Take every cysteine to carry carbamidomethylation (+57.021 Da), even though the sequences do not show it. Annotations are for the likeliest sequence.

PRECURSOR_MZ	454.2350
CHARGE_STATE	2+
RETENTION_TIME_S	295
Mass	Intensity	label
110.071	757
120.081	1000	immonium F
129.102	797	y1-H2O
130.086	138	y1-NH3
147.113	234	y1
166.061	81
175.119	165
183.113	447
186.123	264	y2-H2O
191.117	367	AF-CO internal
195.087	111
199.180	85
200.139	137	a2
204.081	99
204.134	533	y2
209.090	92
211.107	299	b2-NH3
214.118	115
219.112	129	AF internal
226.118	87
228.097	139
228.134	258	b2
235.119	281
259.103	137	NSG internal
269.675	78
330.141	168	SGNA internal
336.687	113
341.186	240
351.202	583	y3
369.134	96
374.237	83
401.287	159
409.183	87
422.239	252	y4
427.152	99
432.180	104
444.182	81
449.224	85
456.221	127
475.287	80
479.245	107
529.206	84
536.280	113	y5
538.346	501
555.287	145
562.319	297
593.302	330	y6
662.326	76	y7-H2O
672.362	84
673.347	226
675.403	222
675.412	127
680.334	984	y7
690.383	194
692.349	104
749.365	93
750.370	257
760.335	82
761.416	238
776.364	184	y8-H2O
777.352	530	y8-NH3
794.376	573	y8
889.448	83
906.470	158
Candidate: LNSGNAFGK
Confidence in the match: 99%
Elemental formula: C39H62N12O13 | Error: -0.5 ppm | Matched intensity: 54% | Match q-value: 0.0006

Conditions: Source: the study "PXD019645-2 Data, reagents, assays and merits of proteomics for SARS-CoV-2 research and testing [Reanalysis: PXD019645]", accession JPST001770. Proteins were proteolysed with trypsin. Run on Orbitrap Fusion Lumos.